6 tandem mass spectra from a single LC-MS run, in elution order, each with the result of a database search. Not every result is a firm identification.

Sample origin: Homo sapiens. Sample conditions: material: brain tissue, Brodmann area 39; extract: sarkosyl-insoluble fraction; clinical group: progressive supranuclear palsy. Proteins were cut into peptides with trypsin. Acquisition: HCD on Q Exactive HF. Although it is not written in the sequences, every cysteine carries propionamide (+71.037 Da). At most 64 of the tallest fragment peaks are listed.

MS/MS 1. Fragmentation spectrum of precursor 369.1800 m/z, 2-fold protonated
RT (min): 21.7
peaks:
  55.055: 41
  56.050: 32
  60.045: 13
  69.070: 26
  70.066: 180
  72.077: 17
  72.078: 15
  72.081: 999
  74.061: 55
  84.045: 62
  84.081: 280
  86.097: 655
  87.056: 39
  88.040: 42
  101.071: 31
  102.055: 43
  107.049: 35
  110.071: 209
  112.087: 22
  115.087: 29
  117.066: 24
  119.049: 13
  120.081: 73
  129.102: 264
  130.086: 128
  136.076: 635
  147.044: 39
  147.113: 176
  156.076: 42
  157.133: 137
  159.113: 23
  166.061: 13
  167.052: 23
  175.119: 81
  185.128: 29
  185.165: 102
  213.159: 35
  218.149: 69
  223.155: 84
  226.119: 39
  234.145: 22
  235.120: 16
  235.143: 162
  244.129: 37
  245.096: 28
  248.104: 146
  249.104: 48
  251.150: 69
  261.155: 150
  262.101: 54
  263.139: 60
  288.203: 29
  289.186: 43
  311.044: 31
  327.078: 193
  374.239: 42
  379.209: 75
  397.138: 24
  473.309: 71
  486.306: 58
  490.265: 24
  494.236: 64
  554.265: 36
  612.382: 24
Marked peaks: none made
Interpretation: no peptide assigned

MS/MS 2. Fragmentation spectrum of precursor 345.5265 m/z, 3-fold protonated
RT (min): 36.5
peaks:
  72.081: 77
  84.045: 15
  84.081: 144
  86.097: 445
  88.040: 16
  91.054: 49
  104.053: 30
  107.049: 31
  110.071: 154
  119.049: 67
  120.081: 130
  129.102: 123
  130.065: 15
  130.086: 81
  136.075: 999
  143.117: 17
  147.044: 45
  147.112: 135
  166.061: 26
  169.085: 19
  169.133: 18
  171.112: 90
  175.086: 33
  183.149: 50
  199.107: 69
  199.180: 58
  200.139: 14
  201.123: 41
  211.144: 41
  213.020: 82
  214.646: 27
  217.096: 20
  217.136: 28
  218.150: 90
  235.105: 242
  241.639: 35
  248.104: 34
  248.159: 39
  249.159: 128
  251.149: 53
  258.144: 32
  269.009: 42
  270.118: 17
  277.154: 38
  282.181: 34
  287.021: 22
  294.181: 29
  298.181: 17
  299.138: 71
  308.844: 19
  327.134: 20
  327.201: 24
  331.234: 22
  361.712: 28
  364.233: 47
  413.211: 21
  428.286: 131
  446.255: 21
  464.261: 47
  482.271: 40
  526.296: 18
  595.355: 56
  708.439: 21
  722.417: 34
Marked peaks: 84.081 K-NH3 immonium, 86.097 L/I immonium, 110.071 H immonium, 129.102 y1-H2O, 130.086 y1-NH3, 136.075 Y immonium, 147.112 y1, 171.112 int PT-CO, 199.107 int PT, 241.639 y4^2, 248.159 y2, 249.159 int YL-CO, 251.149 int IH, 277.154 int YL, 298.181 y5^2, 299.138 a2, 327.134 b2, 327.201 y3-H2O, 364.233 int LIH, 464.261 y4-H2O, 482.271 y4, 595.355 y5, 708.439 y6
Interpretation: YYLIHPTK, probability 0.80

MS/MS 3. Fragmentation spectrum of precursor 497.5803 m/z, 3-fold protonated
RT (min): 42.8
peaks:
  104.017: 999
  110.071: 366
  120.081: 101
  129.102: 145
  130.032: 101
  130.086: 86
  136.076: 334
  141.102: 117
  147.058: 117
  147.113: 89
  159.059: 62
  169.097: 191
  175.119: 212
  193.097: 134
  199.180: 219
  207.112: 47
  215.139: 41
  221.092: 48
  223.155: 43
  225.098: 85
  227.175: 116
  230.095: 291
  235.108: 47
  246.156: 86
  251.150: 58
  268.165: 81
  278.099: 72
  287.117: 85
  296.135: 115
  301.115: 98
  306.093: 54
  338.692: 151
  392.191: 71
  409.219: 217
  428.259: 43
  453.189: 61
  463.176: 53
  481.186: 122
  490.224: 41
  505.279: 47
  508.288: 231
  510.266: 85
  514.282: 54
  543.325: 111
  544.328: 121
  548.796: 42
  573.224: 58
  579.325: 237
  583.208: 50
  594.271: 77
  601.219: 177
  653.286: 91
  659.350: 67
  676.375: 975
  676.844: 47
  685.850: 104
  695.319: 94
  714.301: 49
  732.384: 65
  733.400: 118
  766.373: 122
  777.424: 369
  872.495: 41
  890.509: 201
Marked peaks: 110.071 H immonium, 136.076 Y immonium, 141.102 int PA-CO, 147.058 a1, 169.097 int PA, 175.119 y1, 207.112 int YA-CO, 215.139 int LT, 223.155 int HL-CO, 225.098 int SH, 235.108 int YA, 246.156 y2, 251.150 int HL, 268.165 int PAV, 278.099 a2, 296.135 int ASH, 301.115 b5^2, 306.093 b2, 338.692 y6^2, 392.191 y3-NH3, 409.219 y3, 505.279 y9-H2O^2, 508.288 y4, 514.282 y9^2, 548.796 y10-H2O^2, 573.224 a5, 579.325 y5, 583.208 b5-H2O, 601.219 b5, 659.350 y6-NH3, 676.375 y6, 714.301 b6, 777.424 y7, 872.495 y8-H2O, 890.509 y8
Interpretation: CMASHLTPAVYAR, probability 0.99

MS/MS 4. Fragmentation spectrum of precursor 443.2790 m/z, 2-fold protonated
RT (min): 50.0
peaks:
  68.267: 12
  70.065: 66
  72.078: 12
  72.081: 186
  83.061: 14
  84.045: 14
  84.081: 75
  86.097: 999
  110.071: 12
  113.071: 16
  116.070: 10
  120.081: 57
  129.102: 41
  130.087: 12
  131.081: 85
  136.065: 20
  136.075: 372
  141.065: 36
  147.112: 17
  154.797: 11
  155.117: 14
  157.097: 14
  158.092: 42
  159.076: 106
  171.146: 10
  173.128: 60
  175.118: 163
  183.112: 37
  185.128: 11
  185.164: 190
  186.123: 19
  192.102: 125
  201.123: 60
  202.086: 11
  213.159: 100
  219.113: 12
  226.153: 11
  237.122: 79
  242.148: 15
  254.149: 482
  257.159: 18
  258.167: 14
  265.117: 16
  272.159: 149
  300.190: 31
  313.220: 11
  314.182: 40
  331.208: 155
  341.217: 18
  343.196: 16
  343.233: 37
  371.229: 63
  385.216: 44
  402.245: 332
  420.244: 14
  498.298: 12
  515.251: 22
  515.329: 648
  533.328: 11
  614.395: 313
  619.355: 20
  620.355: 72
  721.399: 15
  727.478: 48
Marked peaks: 72.081 V immonium, 86.097 L/I immonium, 129.102 int GV-CO, 131.081 a2, 141.065 b2-H2O, 157.097 int GV, 158.092 y1-NH3, 159.076 b2, 173.128 int SL-CO, 175.118 y1, 183.112 int SL-H2O, 185.128 int IA, 185.164 int LV-CO, 201.123 int SL, 213.159 int LV, 242.148 int IAG, 254.149 b3-H2O, 257.159 y2-NH3, 258.167 y5^2, 272.159 b3, 300.190 int SLV, 314.182 y3-NH3, 331.208 y3, 341.217 int VIAG, 343.233 a4, 371.229 b4, 385.216 y4-NH3, 402.245 y4, 498.298 y5-NH3, 515.329 y5, 614.395 y6, 727.478 y7
Interpretation: ASLVIAGVR, probability 0.99

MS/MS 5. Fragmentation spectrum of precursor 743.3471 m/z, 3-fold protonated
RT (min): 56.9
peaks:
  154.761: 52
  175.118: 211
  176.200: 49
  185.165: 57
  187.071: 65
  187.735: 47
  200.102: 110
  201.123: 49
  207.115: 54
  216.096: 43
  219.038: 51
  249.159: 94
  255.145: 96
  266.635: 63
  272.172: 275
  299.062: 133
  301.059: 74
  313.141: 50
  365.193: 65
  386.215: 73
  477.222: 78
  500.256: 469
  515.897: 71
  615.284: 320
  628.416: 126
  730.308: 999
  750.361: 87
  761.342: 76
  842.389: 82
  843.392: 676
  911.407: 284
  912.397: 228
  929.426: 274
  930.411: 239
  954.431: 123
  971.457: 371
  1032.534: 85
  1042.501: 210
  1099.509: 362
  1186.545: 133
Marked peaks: 175.118 y1, 200.102 int AQ, 201.123 int SL, 216.096 int QS, 255.145 y2-NH3, 272.172 y2, 365.193 b3, 386.215 y3, 477.222 y8-H2O^2, 500.256 y4, 615.284 y5, 730.308 y6, 842.389 b7, 843.392 y7, 911.407 b8-H2O, 912.397 b8-NH3, 954.431 y8-NH3, 971.457 y8, 1042.501 b9, 1099.509 y10, 1186.545 b11
Interpretation: NLHQSN(+0.98)FSLSGAQIDDNNPR, probability 0.70; NLHQ(+0.98)SNFSLSGAQIDDNNPR, probability 0.25

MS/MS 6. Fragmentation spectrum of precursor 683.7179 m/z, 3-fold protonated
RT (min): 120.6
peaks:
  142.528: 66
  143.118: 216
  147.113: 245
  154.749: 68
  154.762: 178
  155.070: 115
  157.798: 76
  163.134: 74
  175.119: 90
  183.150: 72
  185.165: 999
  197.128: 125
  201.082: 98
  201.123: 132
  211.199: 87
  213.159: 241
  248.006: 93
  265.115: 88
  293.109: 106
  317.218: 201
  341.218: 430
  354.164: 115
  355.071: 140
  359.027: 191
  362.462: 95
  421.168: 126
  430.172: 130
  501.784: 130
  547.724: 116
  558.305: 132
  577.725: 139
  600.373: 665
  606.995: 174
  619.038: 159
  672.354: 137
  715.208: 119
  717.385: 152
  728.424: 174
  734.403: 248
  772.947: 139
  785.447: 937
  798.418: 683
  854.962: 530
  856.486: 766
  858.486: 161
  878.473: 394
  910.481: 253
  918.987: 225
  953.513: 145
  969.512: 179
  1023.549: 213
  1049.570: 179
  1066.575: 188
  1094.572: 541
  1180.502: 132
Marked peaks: 147.113 y1, 185.165 a2, 213.159 b2, 265.115 int IE(+21.98), 317.218 y3, 341.218 b3, 600.373 y6, 728.424 y8, 785.447 y9, 798.418 y17^2, 854.962 y18^2, 856.486 y10, 910.481 y19-NH3^2, 918.987 y19^2, 1023.549 b9, 1094.572 b10
Interpretation: LVQIEYALAAVAGGAPSVGIK and a sodium ion in place of a proton (+21.982 Da), position not fixed by the fragments, probability 0.90